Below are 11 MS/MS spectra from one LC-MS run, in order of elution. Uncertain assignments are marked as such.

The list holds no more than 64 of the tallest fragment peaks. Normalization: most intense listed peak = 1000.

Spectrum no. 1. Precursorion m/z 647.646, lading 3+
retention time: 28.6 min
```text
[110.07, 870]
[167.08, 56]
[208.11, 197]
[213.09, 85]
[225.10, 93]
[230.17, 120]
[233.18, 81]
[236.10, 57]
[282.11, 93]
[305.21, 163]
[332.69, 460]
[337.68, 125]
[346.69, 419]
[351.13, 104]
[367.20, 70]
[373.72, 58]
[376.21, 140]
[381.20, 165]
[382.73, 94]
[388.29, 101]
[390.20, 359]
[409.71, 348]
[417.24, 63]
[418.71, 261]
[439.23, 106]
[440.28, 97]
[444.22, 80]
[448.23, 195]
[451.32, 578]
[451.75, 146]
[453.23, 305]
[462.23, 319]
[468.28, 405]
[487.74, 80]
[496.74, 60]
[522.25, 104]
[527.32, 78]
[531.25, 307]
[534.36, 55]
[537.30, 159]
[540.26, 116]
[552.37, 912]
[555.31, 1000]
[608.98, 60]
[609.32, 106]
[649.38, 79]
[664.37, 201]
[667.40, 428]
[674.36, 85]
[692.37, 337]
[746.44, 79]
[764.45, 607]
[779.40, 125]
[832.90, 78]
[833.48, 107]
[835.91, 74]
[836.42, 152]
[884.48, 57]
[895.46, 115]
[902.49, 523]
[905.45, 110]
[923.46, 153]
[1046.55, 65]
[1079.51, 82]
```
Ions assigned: y(1) +K[TMTpro] = 451.32 | y(2) +T = 552.37 | y(3) +D = 667.40 | y(4) +P = 764.45 | y(4)²⁺ = 382.73 | b(1) +[TMTpro]-Y = 468.28 | b(2) +S = 555.31 | b(3) +H = 692.37 | b(3)²⁺ = 346.69 | b(4) +S = 779.40 | b(4)²⁺ = 390.20 | b(5) +G = 836.42 | b(5)²⁺ = 418.71 | b(6) +S = 923.46 | b(6)²⁺ = 462.23 | y(2)-H2O = 534.36 | y(3)-H2O = 649.38 | y(4)-H2O = 746.44 | y(4)-H2O²⁺ = 373.72 | y(5)-H3PO4²⁺ = 417.24 | b(2)-H2O = 537.30 | b(3)-H2O = 674.36 | b(3)-H2O²⁺ = 337.68 | b(4)-H2O²⁺ = 381.20 | b(5)-H2O²⁺ = 409.71 | b(6)-H2O = 905.45 | b(6)-H2O²⁺ = 453.23 | b(7)-H2O²⁺ = 496.74 | b(8)-H3PO4 = 1079.51 | b(8)-H3PO4²⁺ = 540.26 | a(1) = 440.28 | a(2) = 527.32 | a(3) = 664.37 | a(6) = 895.46 | int. PD = 213.09 | int. SH = 225.10 | imm(H) = 110.07 | intact tag = 305.21
Ranking:
1. [TMTpro]-YSHSGSSS[Phospho]PDTK[TMTpro] [75%]
2. [TMTpro]-YSHSGSS[Phospho]SPDTK[TMTpro] [20%]
Taxon: Homo sapiens

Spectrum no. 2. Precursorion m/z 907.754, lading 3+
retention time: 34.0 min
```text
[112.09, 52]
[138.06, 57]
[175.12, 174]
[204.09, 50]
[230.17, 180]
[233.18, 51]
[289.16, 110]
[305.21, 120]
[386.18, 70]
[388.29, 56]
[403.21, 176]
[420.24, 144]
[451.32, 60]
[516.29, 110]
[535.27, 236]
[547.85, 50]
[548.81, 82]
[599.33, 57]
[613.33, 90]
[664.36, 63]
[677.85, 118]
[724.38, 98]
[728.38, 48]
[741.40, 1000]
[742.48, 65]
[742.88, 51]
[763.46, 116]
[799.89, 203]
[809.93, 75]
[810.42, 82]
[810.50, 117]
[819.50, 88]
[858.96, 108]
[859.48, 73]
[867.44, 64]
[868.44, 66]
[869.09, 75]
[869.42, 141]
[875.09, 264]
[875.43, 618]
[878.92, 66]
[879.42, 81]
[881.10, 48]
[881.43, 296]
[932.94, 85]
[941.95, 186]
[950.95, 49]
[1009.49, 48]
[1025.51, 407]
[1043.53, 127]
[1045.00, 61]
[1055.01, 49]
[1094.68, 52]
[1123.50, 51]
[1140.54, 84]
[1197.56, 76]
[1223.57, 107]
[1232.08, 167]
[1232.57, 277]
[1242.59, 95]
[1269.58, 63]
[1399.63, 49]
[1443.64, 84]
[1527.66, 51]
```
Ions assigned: y(1) +R = 175.12 | y(2) +N = 289.16 | y(3) +N = 403.21 | y(4) +L = 516.29 | y(6) +PQ = 741.40 | y(10) = 1123.50 | b(1) +[TMTpro]-D = 420.24 | b(2) +D = 535.27 | b(4)²⁺ +K[TMTpro]E = 548.81 | b(5)²⁺ +E = 613.33 | b(6)²⁺ +E = 677.85 | b(8)²⁺ +ED = 799.89 | b(10)²⁺ +GT = 878.92 | y(3)-NH3 = 386.18 | y(6)-NH3 = 724.38 | y(7)-H3PO4 = 810.42 | y(8)-H3PO4 = 867.44 | y(10)-H3PO4 = 1025.51 | y(11)-H3PO4 = 1140.54 | y(12)-H3PO4 = 1269.58 | y(14)-H3PO4 = 1527.66 | b(12)-H3PO4²⁺ = 941.95 | prec-H3PO4³⁺ = 875.09 | imm(R-NH3) = 112.09 | intact tag = 305.21 | y(8)-H3PO4 iso1 = 868.44 | prec-H3PO4³⁺ iso1 = 875.43 | b(10)²⁺ iso1 = 879.42
Ranking:
1. [TMTpro]-DDK[TMTpro]EEEEDGTGS[Phospho]PQLNNR [99%]
Theoretical neutral mass: 2720.2424 Da
Taxon: Homo sapiens
Order not shown by the fragments: K3-E4, E7-D8, G9-T10, G11-S12, P13-Q14

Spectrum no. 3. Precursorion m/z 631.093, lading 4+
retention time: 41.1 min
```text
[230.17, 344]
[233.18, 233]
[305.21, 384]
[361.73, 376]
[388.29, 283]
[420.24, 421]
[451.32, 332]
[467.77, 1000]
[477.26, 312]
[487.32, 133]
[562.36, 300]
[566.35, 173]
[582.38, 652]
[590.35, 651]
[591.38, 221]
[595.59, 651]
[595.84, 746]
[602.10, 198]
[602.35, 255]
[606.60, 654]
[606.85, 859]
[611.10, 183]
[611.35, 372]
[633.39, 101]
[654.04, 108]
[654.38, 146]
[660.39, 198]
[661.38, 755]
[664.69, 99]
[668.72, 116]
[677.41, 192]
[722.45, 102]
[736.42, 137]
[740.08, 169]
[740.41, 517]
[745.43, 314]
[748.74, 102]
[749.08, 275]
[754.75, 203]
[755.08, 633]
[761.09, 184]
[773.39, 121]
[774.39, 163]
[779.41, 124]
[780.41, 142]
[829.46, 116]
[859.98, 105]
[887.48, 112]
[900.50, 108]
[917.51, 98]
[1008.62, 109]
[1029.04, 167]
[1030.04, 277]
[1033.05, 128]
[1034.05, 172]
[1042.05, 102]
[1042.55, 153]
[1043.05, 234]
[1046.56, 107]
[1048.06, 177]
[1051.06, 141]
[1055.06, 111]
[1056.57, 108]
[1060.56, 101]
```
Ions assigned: y(1) +K[TMTpro] = 451.32 | y(2) +D = 566.35 | y(3) +R = 722.45 | y(3)²⁺ = 361.73 | y(5)²⁺ +PD = 467.77 | b(1) +[TMTpro]-D = 420.24 | b(2) +G = 477.26 | b(3) +L = 590.35 | b(4) +A = 661.38 | b(6) +PE = 887.48 | b(7)²⁺ +K[TMTpro] = 660.39 | y(5)-NH3 = 917.51 | y(13)-H2O²⁺ = 1042.55 | y(13)-NH3²⁺ = 1043.05 | b(9)-H3PO4²⁺ = 745.43 | a(3) = 562.36 | a(4) = 633.39 | prec-H3PO4⁴⁺ = 606.60 | intact tag = 305.21 | prec-H3PO4⁴⁺ iso1 = 606.85
Ranking:
1. [TMTpro]-DGLAPEK[TMTpro]TS[Phospho]PDRDK[TMTpro] [85%]
2. [TMTpro]-DGLAPEK[TMTpro]T[Phospho]SPDRDK[TMTpro] [15%]
Theoretical neutral mass: 2520.3407 Da
Taxon: Homo sapiens
Order not shown by the fragments: P5-E6, T8-S9, P10-D11

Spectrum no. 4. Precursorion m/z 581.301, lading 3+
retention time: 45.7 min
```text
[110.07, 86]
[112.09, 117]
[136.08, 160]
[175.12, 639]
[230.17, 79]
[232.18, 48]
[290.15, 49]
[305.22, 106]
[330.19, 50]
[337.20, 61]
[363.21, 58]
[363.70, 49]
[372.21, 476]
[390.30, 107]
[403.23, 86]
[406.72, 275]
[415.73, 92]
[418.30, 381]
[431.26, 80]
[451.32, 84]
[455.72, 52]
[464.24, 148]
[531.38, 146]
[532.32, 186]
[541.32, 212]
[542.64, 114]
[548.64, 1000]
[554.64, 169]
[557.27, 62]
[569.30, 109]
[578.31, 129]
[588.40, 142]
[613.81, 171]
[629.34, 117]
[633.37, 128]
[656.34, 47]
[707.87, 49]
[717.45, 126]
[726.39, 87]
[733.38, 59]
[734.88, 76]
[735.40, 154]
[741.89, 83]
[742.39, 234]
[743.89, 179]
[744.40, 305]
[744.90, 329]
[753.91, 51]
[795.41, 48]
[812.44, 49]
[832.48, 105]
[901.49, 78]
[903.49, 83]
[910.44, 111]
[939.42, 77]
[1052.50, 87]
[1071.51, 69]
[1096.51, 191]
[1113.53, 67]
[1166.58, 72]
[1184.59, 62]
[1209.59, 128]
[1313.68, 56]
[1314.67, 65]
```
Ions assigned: y(1) +R = 175.12 | y(2) +D = 290.15 | y(3) +L = 403.23 | y(6)²⁺ +PSR = 372.21 | b(1) +[TMTpro]-I = 418.30 | b(2) +I = 531.38 | b(3) +G = 588.40 | b(4) +E = 717.45 | b(5) +D = 832.48 | y(4)-H2O = 541.32 | y(5)-NH3 = 629.34 | y(6)-NH3 = 726.39 | y(6)-H2O²⁺ = 363.21 | y(6)-NH3²⁺ = 363.70 | y(7)-H3PO4 = 812.44 | y(7)-H3PO4²⁺ = 406.72 | y(8)-H3PO4²⁺ = 464.24 | y(10)-H3PO4 = 1113.53 | y(10)-H3PO4²⁺ = 557.27 | y(11)-H3PO4²⁺ = 613.81 | b(6)-H3PO4 = 901.49 | b(11)-H3PO4²⁺ = 735.40 | a(1) = 390.30 | prec-H3PO4³⁺ = 548.64 | int. PSRLD = 569.30 | imm(R-NH3) = 112.09 | intact tag = 305.22
Ranking:
1. [TMTpro]-IIGEDS[Phospho]PSRLDR [99%]
Theoretical neutral mass: 1740.8732 Da
Taxon: Homo sapiens
Order not shown by the fragments: P7-R9

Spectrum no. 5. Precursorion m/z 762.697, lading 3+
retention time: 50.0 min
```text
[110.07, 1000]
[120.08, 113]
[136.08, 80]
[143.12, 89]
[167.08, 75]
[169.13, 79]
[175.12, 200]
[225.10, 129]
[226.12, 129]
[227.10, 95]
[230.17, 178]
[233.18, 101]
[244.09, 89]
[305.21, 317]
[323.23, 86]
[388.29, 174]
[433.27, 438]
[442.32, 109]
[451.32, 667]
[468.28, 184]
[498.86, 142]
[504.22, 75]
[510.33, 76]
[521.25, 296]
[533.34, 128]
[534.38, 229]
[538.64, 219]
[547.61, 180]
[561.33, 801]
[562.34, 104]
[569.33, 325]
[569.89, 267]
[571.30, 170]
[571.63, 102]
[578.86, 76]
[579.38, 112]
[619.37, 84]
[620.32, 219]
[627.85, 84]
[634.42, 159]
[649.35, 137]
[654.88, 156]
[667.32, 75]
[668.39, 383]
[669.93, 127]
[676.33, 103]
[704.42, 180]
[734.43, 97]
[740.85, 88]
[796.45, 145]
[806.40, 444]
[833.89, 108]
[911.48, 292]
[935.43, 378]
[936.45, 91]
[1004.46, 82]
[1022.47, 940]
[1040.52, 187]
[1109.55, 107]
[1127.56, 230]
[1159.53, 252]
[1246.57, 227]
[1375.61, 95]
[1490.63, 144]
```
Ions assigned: y(1) +R = 175.12 | y(4) +SC[Carbamidomethyl]V = 521.25 | y(5) +V = 620.32 | y(6) +W = 806.40 | y(7) +E = 935.43 | y(8) +S = 1022.47 | y(9) +H = 1159.53 | y(10) +S = 1246.57 | y(11) +E = 1375.61 | y(12) +D = 1490.63 | b(1) +[TMTpro]-Y = 468.28 | b(2) +T = 569.33 | b(3) +V = 668.39 | b(4) +Q = 796.45 | b(5) +D = 911.48 | b(6) +E = 1040.52 | b(7) +S = 1127.56 | b(9)²⁺ +HS = 676.33 | b(10)²⁺ +E = 740.85 | b(11)²⁺ +W = 833.89 | y(4)-NH3 = 504.22 | y(8)-H2O = 1004.46 | b(7)-H2O = 1109.55 | b(9)-H2O²⁺ = 667.32 | int. SH = 225.10 | int. QD = 244.09 | imm(H) = 110.07 | imm(Y) = 136.08 | intact tag = 305.21
Ranking:
1. [TMTpro]-YTVQDESHSEWVSC[Carbamidomethyl]VR [99%]
Theoretical neutral mass: 2285.0707 Da
Taxon: Homo sapiens
Order not shown by the fragments: S13-V15

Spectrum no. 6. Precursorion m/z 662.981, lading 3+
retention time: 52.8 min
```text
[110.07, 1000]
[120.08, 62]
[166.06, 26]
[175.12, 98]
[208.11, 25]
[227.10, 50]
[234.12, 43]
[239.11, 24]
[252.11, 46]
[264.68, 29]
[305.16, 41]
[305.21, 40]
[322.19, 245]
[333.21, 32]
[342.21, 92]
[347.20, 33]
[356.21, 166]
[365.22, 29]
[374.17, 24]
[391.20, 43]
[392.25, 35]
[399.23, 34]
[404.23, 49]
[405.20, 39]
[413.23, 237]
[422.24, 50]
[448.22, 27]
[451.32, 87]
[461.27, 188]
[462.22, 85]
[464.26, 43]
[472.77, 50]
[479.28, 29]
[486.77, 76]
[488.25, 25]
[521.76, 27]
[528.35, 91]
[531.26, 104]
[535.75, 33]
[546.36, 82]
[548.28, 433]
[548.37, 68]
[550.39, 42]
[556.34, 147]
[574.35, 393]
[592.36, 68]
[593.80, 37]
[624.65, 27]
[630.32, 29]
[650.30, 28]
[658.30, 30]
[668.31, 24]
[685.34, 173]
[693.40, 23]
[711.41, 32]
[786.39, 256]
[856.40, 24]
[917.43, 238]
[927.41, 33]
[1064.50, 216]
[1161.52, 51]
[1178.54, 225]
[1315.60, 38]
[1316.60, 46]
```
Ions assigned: y(1) +R = 175.12 | y(2) +F = 322.19 | y(4) +PE = 548.28 | y(5) +H = 685.34 | y(6) +T = 786.39 | y(7) +M = 917.43 | y(8) +F = 1064.50 | y(9) +N = 1178.54 | y(10) +H = 1315.60 | y(10)²⁺ = 658.30 | b(1) +[TMTpro]-S = 392.25 | b(4)²⁺ +S[Phospho]IH = 405.20 | b(5)²⁺ +N = 462.22 | b(6)²⁺ +F = 535.75 | y(2)-NH3 = 305.16 | y(5)-NH3 = 668.31 | y(9)-NH3 = 1161.52 | b(2)-H3PO4 = 461.27 | b(3)-H3PO4 = 574.35 | b(4)-H3PO4 = 711.41 | b(4)-H3PO4²⁺ = 356.21 | b(5)-H3PO4²⁺ = 413.23 | b(6)-H3PO4²⁺ = 486.77 | prec-H3PO4³⁺ = 630.32 | int. PE = 227.10 | int. TH = 239.11 | int. HN = 252.11 | int. PEF = 374.17 | imm(H) = 110.07 | imm(F) = 120.08 | intact tag = 305.21 | y(10) iso1 = 1316.60
Ranking:
1. [TMTpro]-SS[Phospho]IHNFMTHPEFR [90%]
2. [TMTpro]-S[Phospho]SIHNFMTHPEFR [10%]
Theoretical neutral mass: 1985.9144 Da
Taxon: Homo sapiens
Order not shown by the fragments: S2-I3, P10-E11

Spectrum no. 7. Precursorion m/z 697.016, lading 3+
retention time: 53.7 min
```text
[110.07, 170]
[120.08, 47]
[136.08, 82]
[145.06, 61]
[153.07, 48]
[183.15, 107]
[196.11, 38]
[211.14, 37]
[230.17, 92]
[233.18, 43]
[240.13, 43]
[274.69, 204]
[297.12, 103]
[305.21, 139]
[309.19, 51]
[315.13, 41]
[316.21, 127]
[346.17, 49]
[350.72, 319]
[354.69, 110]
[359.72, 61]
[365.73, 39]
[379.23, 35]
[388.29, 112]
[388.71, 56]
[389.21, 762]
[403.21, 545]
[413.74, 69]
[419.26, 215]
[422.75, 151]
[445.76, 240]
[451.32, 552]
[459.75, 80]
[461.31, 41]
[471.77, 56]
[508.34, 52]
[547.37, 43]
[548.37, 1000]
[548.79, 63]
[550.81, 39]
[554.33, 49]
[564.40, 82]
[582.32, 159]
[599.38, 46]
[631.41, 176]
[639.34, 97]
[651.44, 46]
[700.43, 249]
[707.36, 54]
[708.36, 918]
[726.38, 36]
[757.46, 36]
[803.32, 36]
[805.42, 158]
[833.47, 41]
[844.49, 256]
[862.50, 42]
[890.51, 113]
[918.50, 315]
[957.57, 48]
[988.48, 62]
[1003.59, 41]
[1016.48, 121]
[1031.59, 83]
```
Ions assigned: y(1) +K[TMTpro] = 451.32 | y(2) +P = 548.37 | y(2)²⁺ = 274.69 | b(1) +[TMTpro]-N = 419.26 | b(2) +Y = 582.32 | b(3) +G = 639.34 | b(6) +S[Phospho]PL = 1016.48 | y(3)-H3PO4 = 631.41 | y(3)-H3PO4²⁺ = 316.21 | y(4)-H3PO4²⁺ = 359.72 | y(6)-H3PO4 = 862.50 | b(4)-H3PO4 = 708.36 | b(5)-H3PO4 = 805.42 | b(6)-H3PO4 = 918.50 | b(7)-H3PO4 = 1031.59 | a(2) = 554.33 | a(6) = 988.48 | int. SG = 145.06 | int. PL-CO = 183.15 | int. PL = 211.14 | imm(Y) = 136.08 | intact tag = 305.21
Ranking:
1. [TMTpro]-NYGS[Phospho]PLISGST[Phospho]PK[TMTpro] [98%]
Theoretical neutral mass: 2088.0191 Da
Taxon: Homo sapiens
Order not shown by the fragments: S4-L6, I7-T11

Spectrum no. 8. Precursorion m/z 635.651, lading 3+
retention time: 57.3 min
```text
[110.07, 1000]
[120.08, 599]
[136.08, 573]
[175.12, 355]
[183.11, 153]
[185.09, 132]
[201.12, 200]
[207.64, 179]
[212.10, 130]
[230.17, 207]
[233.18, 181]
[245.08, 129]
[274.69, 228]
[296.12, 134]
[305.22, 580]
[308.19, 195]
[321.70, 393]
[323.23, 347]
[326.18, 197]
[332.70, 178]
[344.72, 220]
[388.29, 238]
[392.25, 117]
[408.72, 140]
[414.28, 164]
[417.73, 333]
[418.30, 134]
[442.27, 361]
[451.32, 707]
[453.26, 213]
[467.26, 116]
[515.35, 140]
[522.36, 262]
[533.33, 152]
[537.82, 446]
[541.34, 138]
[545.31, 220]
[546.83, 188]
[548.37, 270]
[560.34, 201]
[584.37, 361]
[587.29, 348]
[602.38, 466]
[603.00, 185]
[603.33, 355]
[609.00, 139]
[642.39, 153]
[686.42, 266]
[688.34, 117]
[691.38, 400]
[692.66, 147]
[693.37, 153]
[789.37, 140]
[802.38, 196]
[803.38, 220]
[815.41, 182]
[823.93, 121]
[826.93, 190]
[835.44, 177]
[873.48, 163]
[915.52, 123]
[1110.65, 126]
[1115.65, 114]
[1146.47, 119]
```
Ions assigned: y(1) +R = 175.12 | y(5) = 545.31 | y(7) +ED = 789.37 | b(1) +[TMTpro]-L = 418.30 | b(2) +D = 533.33 | y(3)-NH3 = 326.18 | b(5)-H3PO4²⁺ = 453.26 | prec-H3PO4³⁺ = 603.00 | imm(F) = 120.08 | intact tag = 305.22 | prec-H3PO4³⁺ iso1 = 603.33
Ranking:
1. [TMTpro]-LDRS[Phospho]FLEDTTPAR [75%]

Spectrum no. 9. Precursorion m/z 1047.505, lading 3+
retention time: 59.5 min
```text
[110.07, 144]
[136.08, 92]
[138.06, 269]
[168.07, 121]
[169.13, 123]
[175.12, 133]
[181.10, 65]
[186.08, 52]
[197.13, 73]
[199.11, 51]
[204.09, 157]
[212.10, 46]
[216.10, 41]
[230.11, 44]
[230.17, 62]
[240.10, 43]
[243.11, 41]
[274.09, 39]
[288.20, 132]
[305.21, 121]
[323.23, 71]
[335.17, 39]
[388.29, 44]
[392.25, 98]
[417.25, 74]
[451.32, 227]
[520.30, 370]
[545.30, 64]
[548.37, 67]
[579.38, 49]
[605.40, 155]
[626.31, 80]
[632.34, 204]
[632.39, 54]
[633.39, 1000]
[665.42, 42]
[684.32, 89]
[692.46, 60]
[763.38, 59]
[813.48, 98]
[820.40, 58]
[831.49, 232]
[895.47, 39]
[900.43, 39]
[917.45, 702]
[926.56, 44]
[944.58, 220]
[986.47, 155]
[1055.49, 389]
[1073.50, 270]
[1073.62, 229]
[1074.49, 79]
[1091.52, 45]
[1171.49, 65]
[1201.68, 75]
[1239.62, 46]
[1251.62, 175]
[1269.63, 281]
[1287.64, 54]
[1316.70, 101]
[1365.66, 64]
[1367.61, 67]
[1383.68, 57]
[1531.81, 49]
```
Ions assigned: y(1) +R = 175.12 | y(2) +L = 288.20 | y(3) +E = 417.25 | y(4) +Q = 545.30 | y(5) +S = 632.34 | y(6) +M = 763.38 | y(7) +G = 820.40 | y(8) +P = 917.45 | y(10) +SS[Phospho] = 1171.49 | y(12) +PV = 1367.61 | b(1) +[TMTpro]-S = 392.25 | b(2) +Q = 520.30 | b(3) +L = 633.39 | b(5) +PT = 831.49 | b(6) +L = 944.58 | b(7) +E = 1073.62 | b(8) +Q = 1201.68 | b(9) +D = 1316.70 | b(12) +GGT = 1531.81 | y(8)-NH3 = 900.43 | y(9)-H3PO4 = 986.47 | y(10)-H3PO4 = 1073.50 | y(12)-H3PO4 = 1269.63 | y(13)-H3PO4 = 1383.68 | b(5)-H2O = 813.48 | b(6)-H2O = 926.56 | a(3) = 605.40 | int. PV-CO = 169.13 | int. PT-H2O = 181.10 | int. PV = 197.13 | int. PT = 199.11 | int. NP = 212.10 | int. SQ = 216.10 | int. TQ = 230.11 | int. QN = 243.11 | int. PTLEQD = 684.32 | intact tag = 305.21
Ranking:
1. [TMTpro]-SQLPTLEQDGGTQNPVSS[Phospho]PGMSQELR [95%]
Theoretical neutral mass: 3139.4818 Da
Taxon: Homo sapiens
Order not shown by the fragments: P4-T5, G10-T12, Q13-N14, P15-V16, S17-S18

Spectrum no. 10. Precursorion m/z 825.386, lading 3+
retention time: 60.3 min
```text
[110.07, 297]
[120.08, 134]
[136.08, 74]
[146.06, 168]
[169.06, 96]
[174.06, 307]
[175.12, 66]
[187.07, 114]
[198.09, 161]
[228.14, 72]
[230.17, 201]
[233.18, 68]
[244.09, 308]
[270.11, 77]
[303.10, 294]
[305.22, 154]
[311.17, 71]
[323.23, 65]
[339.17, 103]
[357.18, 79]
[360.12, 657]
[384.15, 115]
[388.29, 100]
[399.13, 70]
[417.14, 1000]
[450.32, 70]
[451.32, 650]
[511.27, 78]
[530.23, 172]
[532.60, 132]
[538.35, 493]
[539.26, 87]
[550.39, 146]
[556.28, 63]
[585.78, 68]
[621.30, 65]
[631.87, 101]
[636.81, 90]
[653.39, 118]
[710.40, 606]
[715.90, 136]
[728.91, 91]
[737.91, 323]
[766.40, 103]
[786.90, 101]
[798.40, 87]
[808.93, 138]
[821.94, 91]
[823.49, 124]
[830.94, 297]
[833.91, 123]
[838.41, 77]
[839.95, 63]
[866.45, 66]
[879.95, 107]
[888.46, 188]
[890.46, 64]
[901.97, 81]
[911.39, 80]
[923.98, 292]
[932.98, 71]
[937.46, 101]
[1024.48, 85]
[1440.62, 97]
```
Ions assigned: y(1) +K[TMTpro] = 451.32 | y(2) +S = 538.35 | y(3) +D = 653.39 | y(4) +G = 710.40 | y(5) +L = 823.49 | y(11)²⁺ = 786.90 | b(1) +[Acetyl]-M = 174.06 | b(2) +E = 303.10 | b(3) +G = 360.12 | b(4) +G = 417.14 | b(5) +L = 530.23 | b(17)²⁺ = 911.39 | y(9)-H3PO4²⁺ = 631.87 | y(11)-H3PO4²⁺ = 737.91 | y(13)-H3PO4²⁺ = 830.94 | y(14)-H3PO4²⁺ = 888.46 | y(15)-H3PO4²⁺ = 923.98 | b(4)-H2O = 399.13 | b(14)-H3PO4 = 1440.62 | a(1) = 146.06 | int. EG-H2O = 169.06 | int. EG = 187.07 | int. GGL = 228.14 | int. EGG = 244.09 | int. EGGL = 357.18 | intact tag = 305.22
Ranking:
1. [Acetyl]-MEGGLADGEPDRTS[Phospho]LLGDSK[TMTpro] [55%]
2. [Acetyl]-MEGGLADGEPDRT[Phospho]SLLGDSK[TMTpro] [45%]
Taxon: Homo sapiens

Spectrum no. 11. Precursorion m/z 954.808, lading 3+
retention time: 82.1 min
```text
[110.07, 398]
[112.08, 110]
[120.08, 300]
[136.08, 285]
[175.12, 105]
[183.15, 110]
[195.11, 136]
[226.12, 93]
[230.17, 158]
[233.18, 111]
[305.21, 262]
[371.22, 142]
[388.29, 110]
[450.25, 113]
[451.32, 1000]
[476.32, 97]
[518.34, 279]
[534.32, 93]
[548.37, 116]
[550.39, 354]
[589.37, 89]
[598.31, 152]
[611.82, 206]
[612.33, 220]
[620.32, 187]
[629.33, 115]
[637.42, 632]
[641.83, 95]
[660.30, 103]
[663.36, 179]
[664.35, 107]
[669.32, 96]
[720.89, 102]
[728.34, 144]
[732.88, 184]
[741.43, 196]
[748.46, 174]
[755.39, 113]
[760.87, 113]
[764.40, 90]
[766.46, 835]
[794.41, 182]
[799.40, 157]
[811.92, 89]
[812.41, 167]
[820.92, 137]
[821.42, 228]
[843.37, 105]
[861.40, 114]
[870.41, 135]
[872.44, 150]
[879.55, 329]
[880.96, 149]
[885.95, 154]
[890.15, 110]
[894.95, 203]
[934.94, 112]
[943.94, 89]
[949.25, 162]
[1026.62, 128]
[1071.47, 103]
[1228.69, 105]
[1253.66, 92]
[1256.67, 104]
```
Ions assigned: y(1) +K[TMTpro] = 451.32 | y(2) +V = 550.39 | y(3) +S = 637.42 | y(4) +E = 766.46 | y(5) +I = 879.55 | y(6) +F = 1026.62 | b(2) +[TMTpro]-GR = 518.34 | y(4)-H2O = 748.46 | b(5)-H3PO4 = 741.43 | b(5)-H3PO4²⁺ = 371.22 | b(11)-H3PO4²⁺ = 629.33 | b(11)-H2O²⁺ = 669.32 | imm(F) = 120.08 | intact tag = 305.21
Ranking:
1. [TMTpro]-GRPGS[Phospho]GTSGVDS[Phospho]LSNFIESVK[TMTpro] [30%]
2. [TMTpro]-GRPGS[Phospho]GTSGVDSLS[Phospho]NFIESVK[TMTpro] [30%]
3. [TMTpro]-GRPGS[Phospho]GTS[Phospho]GVDSLSNFIESVK[TMTpro] [25%]
Taxon: Homo sapiens

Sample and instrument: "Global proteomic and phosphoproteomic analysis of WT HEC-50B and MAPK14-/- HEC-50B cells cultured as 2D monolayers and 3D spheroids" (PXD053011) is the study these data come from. The sample was obtained from Homo sapiens. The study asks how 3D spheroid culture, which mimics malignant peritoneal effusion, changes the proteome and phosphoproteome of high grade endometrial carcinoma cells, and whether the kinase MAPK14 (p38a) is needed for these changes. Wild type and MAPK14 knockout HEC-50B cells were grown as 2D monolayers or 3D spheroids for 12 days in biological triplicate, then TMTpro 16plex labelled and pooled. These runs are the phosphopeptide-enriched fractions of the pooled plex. Enzymatic digestion was performed using trypsin. Instrument: Orbitrap Exploris 480 (fragmentation by HCD).